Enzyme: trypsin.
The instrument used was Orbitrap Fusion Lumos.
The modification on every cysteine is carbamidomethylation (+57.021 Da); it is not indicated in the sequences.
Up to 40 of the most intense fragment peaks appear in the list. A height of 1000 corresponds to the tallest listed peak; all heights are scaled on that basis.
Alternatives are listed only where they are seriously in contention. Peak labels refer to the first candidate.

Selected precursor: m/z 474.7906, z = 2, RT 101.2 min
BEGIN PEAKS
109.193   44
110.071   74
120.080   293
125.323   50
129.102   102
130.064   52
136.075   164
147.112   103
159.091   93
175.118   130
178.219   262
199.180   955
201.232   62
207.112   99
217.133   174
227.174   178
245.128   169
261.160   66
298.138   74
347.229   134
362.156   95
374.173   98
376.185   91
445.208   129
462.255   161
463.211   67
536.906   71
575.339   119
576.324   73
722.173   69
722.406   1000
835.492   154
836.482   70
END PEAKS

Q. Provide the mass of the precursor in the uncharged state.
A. Neutral mass: 947.567 Da; formula: (m/z − 1.00728) × 2.

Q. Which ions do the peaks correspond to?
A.
722.406 y6
199.180 a2
120.080 imm. F
227.174 b2
462.255 y4
835.492 y7
347.229 y3
575.339 y5
147.112 y1
129.102 y1-H2O
376.185 internal FLD
261.160 internal IF

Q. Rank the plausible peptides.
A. LIFLDSIK, 99%

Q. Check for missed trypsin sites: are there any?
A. There are none.

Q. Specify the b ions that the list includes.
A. b2.